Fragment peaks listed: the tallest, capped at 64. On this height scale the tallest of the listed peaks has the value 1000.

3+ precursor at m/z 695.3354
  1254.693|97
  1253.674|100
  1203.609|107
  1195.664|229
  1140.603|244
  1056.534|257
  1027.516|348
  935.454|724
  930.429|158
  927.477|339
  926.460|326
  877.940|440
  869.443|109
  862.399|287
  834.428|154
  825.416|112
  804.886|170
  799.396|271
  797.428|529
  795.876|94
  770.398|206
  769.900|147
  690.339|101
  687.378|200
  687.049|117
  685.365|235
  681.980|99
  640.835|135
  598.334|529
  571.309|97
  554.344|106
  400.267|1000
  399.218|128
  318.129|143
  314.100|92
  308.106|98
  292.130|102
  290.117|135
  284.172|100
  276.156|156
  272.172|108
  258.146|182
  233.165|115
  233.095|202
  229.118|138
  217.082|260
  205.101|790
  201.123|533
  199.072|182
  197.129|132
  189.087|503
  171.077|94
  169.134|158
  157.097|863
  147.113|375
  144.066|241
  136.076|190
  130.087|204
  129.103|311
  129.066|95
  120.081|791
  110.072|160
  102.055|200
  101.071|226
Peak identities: y3 = 400.267, immonium F = 120.081, a2 = 205.101, y7 = 797.428, y1 = 147.113, y9 = 1027.516, y8 = 926.460, y1-H2O = 129.103, y10 = 1140.603, immonium Q = 101.071, y1-NH3 = 130.087, b2 = 233.095, immonium E = 102.055, immonium Y = 136.076, b3 = 290.117, y7^2 = 399.218, y11 = 1253.674, int. GFC = 308.106
Possible peptides:
* TMGFCYQILTEPNADPRK: confident
Mods: none; Formula: C91H142N24O28S2; Precursor error: -1.1 ppm; Bond coverage: 9 of 17; Protein's organism: Mus musculus; Measured neutral mass: 2082.984 Da; Order taken from the database: T1-M2, F4-Q7, P12-D15, P16-R17

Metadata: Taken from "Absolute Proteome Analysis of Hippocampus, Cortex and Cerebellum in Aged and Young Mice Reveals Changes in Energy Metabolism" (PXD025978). Source organism: Mus musculus. Sample details: strain: C57BL/10J; extract: SDS lysate, MED FASP LysC and trypsin digest. Protease for the digest: trypsin. Measured on Q Exactive HF (HCD).